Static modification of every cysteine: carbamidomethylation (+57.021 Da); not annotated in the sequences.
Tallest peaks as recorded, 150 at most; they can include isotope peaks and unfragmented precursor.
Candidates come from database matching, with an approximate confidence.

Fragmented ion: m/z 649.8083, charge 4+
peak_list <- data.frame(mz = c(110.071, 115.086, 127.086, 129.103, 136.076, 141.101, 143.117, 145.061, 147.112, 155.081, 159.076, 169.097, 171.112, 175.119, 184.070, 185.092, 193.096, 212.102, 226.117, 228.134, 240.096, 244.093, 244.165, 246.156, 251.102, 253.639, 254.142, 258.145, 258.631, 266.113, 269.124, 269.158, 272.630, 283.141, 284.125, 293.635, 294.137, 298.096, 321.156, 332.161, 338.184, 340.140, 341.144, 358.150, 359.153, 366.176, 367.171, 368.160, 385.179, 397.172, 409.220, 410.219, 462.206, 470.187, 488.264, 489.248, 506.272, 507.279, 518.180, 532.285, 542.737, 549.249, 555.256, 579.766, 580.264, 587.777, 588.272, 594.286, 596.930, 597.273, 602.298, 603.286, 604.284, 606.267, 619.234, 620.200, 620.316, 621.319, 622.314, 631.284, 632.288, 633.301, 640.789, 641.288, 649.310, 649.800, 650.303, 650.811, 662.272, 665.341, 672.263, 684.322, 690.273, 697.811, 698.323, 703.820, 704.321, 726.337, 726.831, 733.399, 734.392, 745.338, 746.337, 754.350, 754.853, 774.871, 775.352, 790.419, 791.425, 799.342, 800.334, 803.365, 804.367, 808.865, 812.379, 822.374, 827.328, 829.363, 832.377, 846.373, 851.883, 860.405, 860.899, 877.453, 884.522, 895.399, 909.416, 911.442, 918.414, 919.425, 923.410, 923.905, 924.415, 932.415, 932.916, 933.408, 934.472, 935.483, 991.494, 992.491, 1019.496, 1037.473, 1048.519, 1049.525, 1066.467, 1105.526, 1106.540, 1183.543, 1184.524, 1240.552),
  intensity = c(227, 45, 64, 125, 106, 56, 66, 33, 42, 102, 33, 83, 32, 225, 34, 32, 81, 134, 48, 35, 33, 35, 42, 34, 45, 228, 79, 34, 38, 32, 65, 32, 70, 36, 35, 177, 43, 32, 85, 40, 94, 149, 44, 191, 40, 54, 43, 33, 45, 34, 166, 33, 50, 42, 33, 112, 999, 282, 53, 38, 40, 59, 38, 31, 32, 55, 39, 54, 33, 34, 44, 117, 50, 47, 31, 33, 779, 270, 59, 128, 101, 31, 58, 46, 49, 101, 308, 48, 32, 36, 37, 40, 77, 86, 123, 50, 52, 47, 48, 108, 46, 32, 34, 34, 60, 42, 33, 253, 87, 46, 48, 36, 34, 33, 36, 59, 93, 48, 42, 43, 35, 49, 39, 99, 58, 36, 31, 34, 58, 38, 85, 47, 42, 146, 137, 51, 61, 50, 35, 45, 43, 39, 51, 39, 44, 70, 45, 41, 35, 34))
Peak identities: y1 at 175.12, y2 at 338.18, y3 at 409.22, y4 at 506.27, y4 2+ at 253.64, y5 at 620.32, y6 at 733.40, y7 at 790.42, y8 at 877.45, y9 at 934.47, y10 at 991.49, y11 at 1048.52, y12 at 1105.53, b3 at 358.15, b4 at 518.18, b5 at 619.23, b6 at 690.27, b7 at 827.33, b9 2+ at 542.74, b10 at 1183.54, b11 at 1240.55, b13 2+ at 697.81, b14 2+ at 746.34, b16 2+ at 803.37, b20 2+ at 932.42, y2-NH3 at 321.16, y4-H2O at 488.26, y4-NH3 at 489.25, y5-NH3 at 603.29, b3-H2O at 340.14, b6-H2O at 672.26, b18-NH3 2+ at 851.88, b19-NH3 2+ at 895.40, b20-H2O 2+ at 923.41, b22-NH3 2+ at 1037.47, a2 at 193.10, a6 at 662.27, int GP-CO at 127.09, int PA-CO at 141.10, int GI-CO at 143.12, int GS at 145.06, int GP at 155.08, int PA at 169.10, int GI at 171.11, int NP at 212.10, int IN at 228.13, int KE at 258.15, int GPGG at 269.12, int NPA at 283.14, int HC at 298.10, int PAY at 332.16, int PGPGG at 366.18, immonium H at 110.07, immonium Y at 136.08, y4 2+ M+1 at 254.14, b3-H2O M+1 at 341.14, b3 M+1 at 359.15, y3 M+1 at 410.22, y4 M+1 at 507.28, y5 M+1 at 621.32, y7 M+1 at 791.43, b20-H2O 2+ M+1 at 923.91, b20-H2O 2+ M+2 at 924.42, b20 2+ M+1 at 932.92, y9 M+1 at 935.48, y11 M+1 at 1049.53
Top candidate: GYHCTAHKEVGPGPGGGGSGINPAYR (0.99)
Mods: only the fixed ones
Monoisotopic mass: 2595.2037 Da
Mass error: +0.2 ppm
Bonds covered: 21 of 25

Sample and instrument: Sample conditions: run type: standard. The fragments were produced by HCD. No biological sample was used; the peptides were synthesised.